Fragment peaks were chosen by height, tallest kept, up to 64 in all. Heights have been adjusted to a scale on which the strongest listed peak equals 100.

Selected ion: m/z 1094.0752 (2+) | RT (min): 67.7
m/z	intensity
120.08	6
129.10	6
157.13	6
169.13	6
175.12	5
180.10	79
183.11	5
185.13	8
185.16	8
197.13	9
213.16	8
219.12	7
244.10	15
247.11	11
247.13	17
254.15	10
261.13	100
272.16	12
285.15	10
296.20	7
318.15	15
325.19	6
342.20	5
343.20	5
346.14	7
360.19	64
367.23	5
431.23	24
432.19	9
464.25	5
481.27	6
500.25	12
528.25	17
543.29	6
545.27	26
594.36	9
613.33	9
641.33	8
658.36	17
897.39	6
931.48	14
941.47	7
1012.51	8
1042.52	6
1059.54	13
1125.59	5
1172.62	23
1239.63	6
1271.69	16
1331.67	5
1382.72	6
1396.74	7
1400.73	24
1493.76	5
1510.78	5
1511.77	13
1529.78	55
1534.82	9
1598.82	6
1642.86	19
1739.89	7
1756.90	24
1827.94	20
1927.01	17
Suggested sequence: IM(+15.99)VANIEEVLQRGEALSALD
Estimated confidence: 99%
Modified residues: oxidation on M2
Chemical formula: C93H159N25O33S
Theoretical neutral mass: 2186.1253 Da
Error: +4.8 ppm
Share of listed intensity explained: 76%
Protein match: Vesicle-trafficking protein SEC22b (SEC22B, O75396)
Annotation: 157.13 = internal AL-CO, 185.13 = internal AL, 185.16 = internal VL-CO, 197.13 = b2-CH4SO, 213.16 = internal VL, 219.12 = internal M(+15.99)V-CO, 247.11 = internal M(+15.99)V, 247.13 = y2, 254.15 = internal ALS-H2O, 261.13 = b2, 272.16 = internal ALS, 285.15 = internal VAN, 296.20 = b3-CH4SO, 318.15 = internal M(+15.99)VA, 342.20 = internal EVL, 343.20 = internal ALSA, 360.19 = b3, 367.23 = b4-CH4SO, 431.23 = b4, 432.19 = internal M(+15.99)VAN, 481.27 = b5-CH4SO, 528.25 = b5-NH3, 545.27 = b5, 594.36 = b6-CH4SO, 641.33 = b6-NH3, 658.36 = b6, 931.48 = y9, 1042.52 = y10-NH3, 1059.54 = y10, 1172.62 = y11, 1239.63 = b11-NH3, 1271.69 = y12, 1382.72 = y13-H2O, 1400.73 = y13, 1511.77 = y14-H2O, 1529.78 = y14, 1534.82 = b14-CH4SO, 1598.82 = b14, 1642.86 = y15, 1739.89 = y16-NH3, 1756.90 = y16, 1827.94 = y17, 1927.01 = y18

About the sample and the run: The sample analysed here came from Homo sapiens. Sample details: clinical group: histologically normal; time: fetal; material: testis; extract: basic reversed-phase peptide fractionation; method: basic reversed-phase fractionation, LTQ Orbitrap Elite; fraction: 21. These are HCD spectra.